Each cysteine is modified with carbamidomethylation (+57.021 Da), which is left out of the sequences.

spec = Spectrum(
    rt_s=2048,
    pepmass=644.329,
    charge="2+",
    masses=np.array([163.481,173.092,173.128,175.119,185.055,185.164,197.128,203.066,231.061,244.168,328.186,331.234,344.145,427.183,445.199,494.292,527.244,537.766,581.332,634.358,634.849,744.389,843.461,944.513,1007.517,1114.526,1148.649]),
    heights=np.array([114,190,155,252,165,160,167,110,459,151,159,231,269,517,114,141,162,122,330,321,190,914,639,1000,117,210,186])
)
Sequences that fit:
1. DDITVYSYLAK (secure)
Molecular formula: C59H90N12O20; Matched intensity: 63%; Cleavages seen: 7 of 10; Measured neutral mass: 1286.643 Da; Order not shown by the fragments: L9-K11
Matched peaks: 203.07 = a2+; 231.06 = b2+; 331.23 = y3+; 344.15 = b3+; 427.18 = b4-H2O+; 445.20 = b4+; 494.29 = y4+; 581.33 = y5+; 744.39 = y6+; 843.46 = y7+; 944.51 = y8+

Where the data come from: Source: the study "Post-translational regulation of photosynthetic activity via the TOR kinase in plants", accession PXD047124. Material from Nicotiana benthamiana was analysed. Recorded for this sample: material: leaf; treatment: biotin labelling; extract: streptavidin enrichment of biotinylated proteins. The protein sample was treated with trypsin for digestion. MS instrument: Q Exactive | fragmentation: HCD.